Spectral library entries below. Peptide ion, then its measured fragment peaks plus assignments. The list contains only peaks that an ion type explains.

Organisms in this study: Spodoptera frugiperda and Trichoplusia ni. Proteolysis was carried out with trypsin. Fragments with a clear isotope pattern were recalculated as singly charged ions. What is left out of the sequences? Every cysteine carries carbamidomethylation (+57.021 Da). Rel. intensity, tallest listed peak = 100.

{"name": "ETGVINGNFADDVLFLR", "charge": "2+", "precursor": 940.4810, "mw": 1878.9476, "ions": [[120.0810,32,"Imm-F"],[175.1193,37,"y1"],[213.0869,14,"b2-H2O"],[258.1446,16,"internal-TGV"],[262.1183,15,"internal-NF"],[270.1087,29,"b3-H2O"],[288.1195,39,"b3"],[288.2030,16,"y2"],[359.1926,31,"a4"],[369.1762,36,"b4-H2O"],[387.1878,27,"b4"],[435.2716,22,"y3"],[548.3560,21,"y4"],[647.4229,51,"y5"],[762.4508,31,"y6"],[877.4767,25,"y7"],[948.5161,46,"y8"],[1095.5833,35,"y9"],[1209.6245,20,"y10"],[1266.6472,69,"y11"],[1363.6667,26,"y12-NH3"],[1380.6879,100,"y12"],[1493.7745,51,"y13"]]}
How sure: near certain

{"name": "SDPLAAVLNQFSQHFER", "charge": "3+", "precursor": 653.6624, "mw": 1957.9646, "ions": [[120.0811,34,"Imm-F"],[143.1180,12,"internal-AV-CO"],[171.1131,9,"internal-AV"],[175.0714,16,"a2"],[175.1192,25,"y1"],[183.1494,100,"internal-PL-CO"],[203.0666,17,"b2"],[211.1443,52,"internal-PL"],[228.1344,8,"internal-LN"],[242.1501,30,"internal-AAV"],[243.1094,11,"internal-NQ"],[256.1658,12,"internal-LAA"],[282.1827,37,"internal-PLA"],[300.1195,20,"b3"],[304.1613,13,"y2"],[353.2185,25,"internal-PLAA"],[451.2298,22,"y3"],[452.2879,12,"internal-PLAAV"],[588.2882,36,"y4"],[716.3475,12,"y5"],[803.3798,55,"y6"],[950.4480,60,"y7"],[1061.4852,23,"y8-NH3"],[1078.5096,29,"y8"],[1175.5277,12,"y9-NH3"],[1192.5503,76,"y9"],[1288.6093,17,"y10-NH3"],[1305.6351,65,"y10"],[1404.7054,17,"y11"],[1475.7386,14,"y12"],[1546.7793,20,"y13"]]}
How sure: near certain

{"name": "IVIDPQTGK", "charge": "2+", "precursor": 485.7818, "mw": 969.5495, "ions": [[129.1024,28,"y1-H2O"],[130.0864,10,"y1-NH3"],[147.1128,22,"y1"],[185.1649,98,"a2"],[213.1597,33,"b2"],[305.1825,25,"y3"],[327.1668,13,"internal-PQT"],[512.2802,12,"y5-H2O"],[530.2935,100,"y5"],[645.3198,13,"y6"],[649.3494,35,"b6-NH3"],[758.4105,49,"y7"]]}
How sure: near certain

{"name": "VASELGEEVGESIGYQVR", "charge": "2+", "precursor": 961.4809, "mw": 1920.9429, "ions": [[136.0757,11,"Imm-Y"],[143.1178,10,"a2"],[171.1128,22,"b2"],[175.1191,35,"y1"],[187.0712,13,"internal-GE"],[217.0820,17,"internal-SE"],[240.1343,15,"b3-H2O"],[258.1453,13,"b3"],[270.1079,11,"internal-ASE-H2O"],[288.1193,12,"internal-ASE"],[316.1143,10,"internal-GEE"],[369.1764,20,"b4-H2O"],[387.1876,15,"b4"],[401.2027,12,"internal-ASEL"],[402.2472,11,"y3"],[622.3308,35,"y5"],[735.4203,11,"y6"],[822.4470,34,"y7"],[951.4897,10,"y8"],[1008.5110,100,"y9"],[1107.5793,51,"y10"],[1236.6243,37,"y11"],[1365.6660,17,"y12"],[1404.6764,8,"y13-H2O"],[1422.6858,78,"y13"],[1535.7703,24,"y14"]]}
How sure: near certain

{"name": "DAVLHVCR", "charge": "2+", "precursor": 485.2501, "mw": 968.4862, "ions": [[110.0716,22,"Imm-H"],[159.0765,20,"a2"],[175.1190,24,"y1"],[187.0714,33,"b2"],[209.1399,4,"internal-HV-CO"],[237.1349,6,"internal-HV"],[251.1500,11,"internal-LH"],[258.1446,4,"a3"],[318.1229,4,"y2-NH3"],[335.1494,9,"y2"],[350.2191,7,"internal-VLH"],[434.2180,25,"y3"],[554.2512,5,"y4-NH3"],[571.2759,100,"y4"],[684.3596,51,"y5"],[783.4282,11,"y6"],[854.4661,5,"y7"]]}
How sure: near certain